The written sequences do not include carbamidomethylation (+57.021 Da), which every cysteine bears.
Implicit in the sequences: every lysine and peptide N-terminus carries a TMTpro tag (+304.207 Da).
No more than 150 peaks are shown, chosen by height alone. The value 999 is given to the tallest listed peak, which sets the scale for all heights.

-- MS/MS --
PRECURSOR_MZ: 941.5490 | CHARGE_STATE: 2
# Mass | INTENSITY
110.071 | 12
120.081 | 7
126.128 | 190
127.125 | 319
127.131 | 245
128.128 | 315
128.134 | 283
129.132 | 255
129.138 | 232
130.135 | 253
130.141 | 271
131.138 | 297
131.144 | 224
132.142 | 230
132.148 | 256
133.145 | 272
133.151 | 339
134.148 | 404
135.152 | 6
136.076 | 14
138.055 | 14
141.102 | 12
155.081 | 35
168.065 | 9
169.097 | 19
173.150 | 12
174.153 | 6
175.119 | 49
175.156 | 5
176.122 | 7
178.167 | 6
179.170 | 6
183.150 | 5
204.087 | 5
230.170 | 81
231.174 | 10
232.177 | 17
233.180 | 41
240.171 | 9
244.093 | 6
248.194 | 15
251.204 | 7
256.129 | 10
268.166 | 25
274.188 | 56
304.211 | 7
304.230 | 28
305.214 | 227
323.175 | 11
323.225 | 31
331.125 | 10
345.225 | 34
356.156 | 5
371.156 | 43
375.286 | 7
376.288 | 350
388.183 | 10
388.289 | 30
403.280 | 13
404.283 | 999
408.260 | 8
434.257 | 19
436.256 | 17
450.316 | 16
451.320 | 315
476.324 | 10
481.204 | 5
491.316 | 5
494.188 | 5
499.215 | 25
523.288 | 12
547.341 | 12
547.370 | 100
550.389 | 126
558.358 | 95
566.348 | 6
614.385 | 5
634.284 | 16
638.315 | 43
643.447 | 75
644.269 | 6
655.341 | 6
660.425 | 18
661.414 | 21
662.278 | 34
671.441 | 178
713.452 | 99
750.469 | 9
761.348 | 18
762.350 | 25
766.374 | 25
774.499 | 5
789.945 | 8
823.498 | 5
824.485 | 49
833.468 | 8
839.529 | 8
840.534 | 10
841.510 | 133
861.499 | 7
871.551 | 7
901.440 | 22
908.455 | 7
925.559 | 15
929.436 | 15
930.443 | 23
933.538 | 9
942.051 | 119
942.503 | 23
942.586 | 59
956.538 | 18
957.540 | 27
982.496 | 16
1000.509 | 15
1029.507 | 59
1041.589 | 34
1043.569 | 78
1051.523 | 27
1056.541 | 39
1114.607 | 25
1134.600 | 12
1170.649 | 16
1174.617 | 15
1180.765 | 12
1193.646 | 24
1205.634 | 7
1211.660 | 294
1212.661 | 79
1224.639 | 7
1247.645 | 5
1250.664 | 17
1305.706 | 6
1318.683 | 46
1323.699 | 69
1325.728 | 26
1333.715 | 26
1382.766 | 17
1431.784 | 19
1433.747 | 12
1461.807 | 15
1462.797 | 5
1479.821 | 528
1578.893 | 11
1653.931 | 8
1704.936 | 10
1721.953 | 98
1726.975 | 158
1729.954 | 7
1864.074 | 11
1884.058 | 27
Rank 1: VPGLPASDQYVK
Chance of being right: 0.99
Also possible: none
Modifications: only the fixed ones
Chemical formula: C74[13C]14H142N16[15N]4O24
Monoisotopic mass: 1881.0857 Da
Error: -1.2 ppm
Share of listed intensity explained: 75%
Bond coverage: 10 of 11
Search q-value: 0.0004
Precursor neutral mass: 1881.083 Da
Fragment matches:
* 451.320 = y(1)
* 550.389 = y(2)
* 713.452 = y(3)
* 841.510 = y(4)
* 956.538 = y(5)
* 1043.569 = y(6)
* 1114.607 = y(7)
* 1211.660 = y(8)
* 404.283 = b(1)
* 558.358 = b(3)
* 671.441 = b(4)
* 839.529 = b(6)
* 1041.589 = b(8)
* 1431.784 = b(11)
* 823.498 = y(4)-H2O
* 824.485 = y(4)-NH3
* 1193.646 = y(8)-H2O
* 376.288 = a(1)
* 643.447 = a(4)
* 141.102 = internal PA-CO
* 155.081 = internal PG
* 169.097 = internal PA
* 244.093 = internal DQ
* 256.129 = internal PAS
* 268.166 = internal PGL
* 331.125 = internal SDQ
* 371.156 = internal PASD
* 436.256 = internal PGLPA
* 494.188 = internal SDQY
* 499.215 = internal PASDQ
* 523.288 = internal PGLPAS
* 662.278 = internal PASDQY
* 136.076 = imm Y
* 305.214 = intact tag
* 126.128 = reporter
* 127.125 = reporter
* 127.131 = reporter
* 128.128 = reporter
* 128.134 = reporter
* 129.132 = reporter
* 129.138 = reporter
* 130.135 = reporter
* 130.141 = reporter
* 131.138 = reporter
* 131.144 = reporter
* 132.142 = reporter
* 132.148 = reporter
* 133.145 = reporter
* 133.151 = reporter
* 134.148 = reporter
* 135.152 = reporter
* 1212.661 = y(8) 13C

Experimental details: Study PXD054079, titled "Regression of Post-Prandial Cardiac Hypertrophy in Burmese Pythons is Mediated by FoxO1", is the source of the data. The sample was taken from Python bivittatus. The sample: material: heart ventricle tissue; mixed: pooled feeding timepoints (TMT multiplex). Digestion protease: trypsin. Instrument: Q Exactive HF-X. Processing: isotope clusters collapsed and converted to charge 1; other peaks left as measured.